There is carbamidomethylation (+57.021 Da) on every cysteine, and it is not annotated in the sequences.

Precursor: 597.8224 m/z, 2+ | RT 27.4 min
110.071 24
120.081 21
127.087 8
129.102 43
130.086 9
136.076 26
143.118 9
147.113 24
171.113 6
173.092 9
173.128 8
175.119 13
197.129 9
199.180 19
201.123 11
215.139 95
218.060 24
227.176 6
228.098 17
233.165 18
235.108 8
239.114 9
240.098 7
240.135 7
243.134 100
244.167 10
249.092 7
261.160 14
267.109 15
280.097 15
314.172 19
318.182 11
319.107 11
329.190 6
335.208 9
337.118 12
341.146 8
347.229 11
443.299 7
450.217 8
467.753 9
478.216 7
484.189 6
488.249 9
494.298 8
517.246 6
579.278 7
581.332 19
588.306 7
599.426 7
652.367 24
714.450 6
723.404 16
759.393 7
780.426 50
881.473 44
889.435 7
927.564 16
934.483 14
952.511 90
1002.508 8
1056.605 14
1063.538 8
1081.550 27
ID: IEATGAASFTVK, probability 0.99
Modifications: none
Elemental formula: C53H87N13O18
Calculated monoisotopic mass: 1193.6292 Da
Precursor mass error: +0.9 ppm
Cleavages seen: 10 of 11
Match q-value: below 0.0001
From protein: Uncharacterized protein At4g28440 (At4g28440, O49453)
Location: 123-134
Organism: Arabidopsis thaliana
Neutral mass: 1193.630 Da
Residues the ladder does not order: T10-V11
Identified fragments: Imm-F 120.081, y1-H2O 129.102, y1-NH3 130.086, y1 147.113, int AT 173.092, int TV-CO 173.128, int TV 201.123, a2 215.139, int SF 235.108, b2 243.134, b3 314.172, y3 347.229, y10-H2O(2+) 467.753, y4 494.298, y5 581.332, y6 652.367, y7 723.404, y8 780.426, y9 881.473, y10 952.511, y11-H2O 1063.538, y11 1081.550

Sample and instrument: Species sampled: Arabidopsis thaliana. The sample: material: whole seedlings; time: 11 days old. Digest: trypsin. Instrument: Orbitrap Fusion Lumos, HCD.